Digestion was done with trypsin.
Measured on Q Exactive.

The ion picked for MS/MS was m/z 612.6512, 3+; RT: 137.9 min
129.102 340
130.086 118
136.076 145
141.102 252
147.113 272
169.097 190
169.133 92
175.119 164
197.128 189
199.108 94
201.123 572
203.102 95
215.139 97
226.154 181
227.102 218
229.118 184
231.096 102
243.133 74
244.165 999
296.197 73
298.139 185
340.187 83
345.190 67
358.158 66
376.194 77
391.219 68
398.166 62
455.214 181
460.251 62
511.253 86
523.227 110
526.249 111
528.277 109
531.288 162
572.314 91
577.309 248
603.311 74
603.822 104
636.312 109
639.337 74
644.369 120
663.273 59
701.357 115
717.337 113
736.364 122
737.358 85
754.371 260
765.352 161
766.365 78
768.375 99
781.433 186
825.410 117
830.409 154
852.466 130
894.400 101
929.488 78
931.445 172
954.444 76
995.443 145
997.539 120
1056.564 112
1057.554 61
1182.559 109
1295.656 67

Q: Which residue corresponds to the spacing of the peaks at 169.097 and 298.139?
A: The residue matching the gap of 129.042 is glutamate (E), residue mass 129.043.

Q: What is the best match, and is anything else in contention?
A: APELDIEAPEGNIKDPK - 99%

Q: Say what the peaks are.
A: 129.102 -> y1-H2O | 130.086 -> y1-NH3 | 141.102 -> a2 | 147.113 -> y1 | 169.097 -> b2 | 226.154 -> y2-H2O | 244.165 -> y2 | 298.139 -> b3 | 340.187 -> int PEL | 358.158 -> int ELD | 398.166 -> int PEGN | 455.214 -> int PELD | 511.253 -> int PEGNI | 526.249 -> b5 | 639.337 -> b6 | 768.375 -> b7